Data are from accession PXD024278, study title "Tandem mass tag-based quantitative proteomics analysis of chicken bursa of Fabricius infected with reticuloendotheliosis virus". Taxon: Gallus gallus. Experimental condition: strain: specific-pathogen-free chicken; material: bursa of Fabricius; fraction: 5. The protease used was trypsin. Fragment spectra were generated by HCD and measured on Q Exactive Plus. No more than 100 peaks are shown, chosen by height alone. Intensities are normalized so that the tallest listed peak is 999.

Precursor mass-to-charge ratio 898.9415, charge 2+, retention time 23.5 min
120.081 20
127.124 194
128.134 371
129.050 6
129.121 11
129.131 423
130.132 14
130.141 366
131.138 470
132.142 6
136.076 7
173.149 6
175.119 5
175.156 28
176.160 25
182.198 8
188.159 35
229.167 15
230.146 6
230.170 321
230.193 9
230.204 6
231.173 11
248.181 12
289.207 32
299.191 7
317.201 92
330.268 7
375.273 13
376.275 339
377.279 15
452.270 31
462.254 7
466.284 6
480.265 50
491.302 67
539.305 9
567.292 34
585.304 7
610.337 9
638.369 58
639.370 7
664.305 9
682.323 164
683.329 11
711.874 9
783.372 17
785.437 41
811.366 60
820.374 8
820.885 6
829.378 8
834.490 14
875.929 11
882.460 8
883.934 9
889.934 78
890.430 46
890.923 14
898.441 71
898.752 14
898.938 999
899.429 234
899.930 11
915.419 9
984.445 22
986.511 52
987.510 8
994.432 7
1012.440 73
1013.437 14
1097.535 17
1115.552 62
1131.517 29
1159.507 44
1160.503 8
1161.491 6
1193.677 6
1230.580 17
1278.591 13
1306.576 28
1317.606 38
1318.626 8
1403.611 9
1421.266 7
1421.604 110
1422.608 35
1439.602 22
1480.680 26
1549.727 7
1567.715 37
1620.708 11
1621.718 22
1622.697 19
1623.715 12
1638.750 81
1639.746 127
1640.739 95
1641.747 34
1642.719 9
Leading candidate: (tmt)-SYSDESNFFDK(tmt)
Certainty: 99%
Not ruled out: none close
Mods: a TMT 6/10/11-plex tag on the N-terminus and a TMT 6/10/11-plex tag on K11 | Elemental formula: C75[13C]8H119N15[15N]2O27 | Theoretical neutral mass: 1795.8670 Da | Share of listed intensity explained: 81% | Observed mass: 1795.868 Da
Annotated peaks: immonium F = 120.08 | reporter = 127.12 | reporter = 128.13 | reporter = 129.13 | reporter = 130.13 | reporter = 130.14 | reporter = 131.14 | reporter M+1 = 132.14 | immonium Y = 136.08 | whole tag = 230.17 | whole tag M+1 = 231.17 | a1 = 289.21 | b1 = 317.20 | y1 = 376.28 | y1 M+1 = 377.28 | a2 = 452.27 | b2-H2O = 462.25 | b2 = 480.27 | y2 = 491.30 | a3 = 539.31 | b3 = 567.29 | y3 = 638.37 | y3 M+1 = 639.37 | b4 = 682.32 | b4 M+1 = 683.33 | a5 = 783.37 | y4 = 785.44 | b5 = 811.37 | y5-NH3 = 882.46 | parent-H2O++ = 889.93 | parent-H2O++ M+1 = 890.43 | parent-H2O++ M+2 = 890.92 | parent++ = 898.94 | a7 = 984.45 | y6 = 986.51 | y6 M+1 = 987.51 | b7-H2O = 994.43 | b7 = 1012.44 | b7 M+1 = 1013.44 | y7-H2O = 1097.54 | y7 = 1115.55 | a8 = 1131.52 | b8 = 1159.51 | b8 M+1 = 1160.50 | y8 = 1230.58 | b9 = 1306.58 | y9 = 1317.61 | b10 = 1421.60 | b10 M+1 = 1422.61 | y10 = 1480.68